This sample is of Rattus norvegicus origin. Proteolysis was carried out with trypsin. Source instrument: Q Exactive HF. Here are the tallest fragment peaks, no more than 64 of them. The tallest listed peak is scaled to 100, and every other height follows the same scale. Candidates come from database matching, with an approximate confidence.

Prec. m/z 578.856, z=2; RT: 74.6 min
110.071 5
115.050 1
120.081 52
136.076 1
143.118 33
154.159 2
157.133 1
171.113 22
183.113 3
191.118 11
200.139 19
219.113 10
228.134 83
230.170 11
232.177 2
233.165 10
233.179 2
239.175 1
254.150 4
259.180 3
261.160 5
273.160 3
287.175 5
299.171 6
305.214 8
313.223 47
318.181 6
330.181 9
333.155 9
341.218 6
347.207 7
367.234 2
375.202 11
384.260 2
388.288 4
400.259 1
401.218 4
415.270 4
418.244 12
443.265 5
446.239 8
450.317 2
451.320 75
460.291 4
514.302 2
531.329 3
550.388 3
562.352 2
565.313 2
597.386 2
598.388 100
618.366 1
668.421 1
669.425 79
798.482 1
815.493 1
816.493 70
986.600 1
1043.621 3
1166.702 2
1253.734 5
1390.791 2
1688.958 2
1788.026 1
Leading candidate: IGGIFAFK(+304.21) (99%)
Chemical formula: C51[13C]7H90N10[15N]2O12 | Calculated monoisotopic mass: 1155.6977 Da | Backbone bonds with an ion: 7 of 7 | Precursor neutral mass: 1155.697 Da | Residues whose order the peaks leave open: none
Peak identities: y1 451.320; y2 598.388; y3 669.425; y4 816.493; y6 986.600; y7 1043.621; b2 171.113; b3 228.134; b4 341.218; y4-H2O 798.482; a2 143.118; a3 200.139; a4 313.223; internal GG 115.050; internal FA-CO 191.118; internal FA 219.113; internal IF-CO 233.165; internal IF 261.160; internal GIF 318.181; internal GGIF 375.202; Imm-F 120.081; intact tag 305.214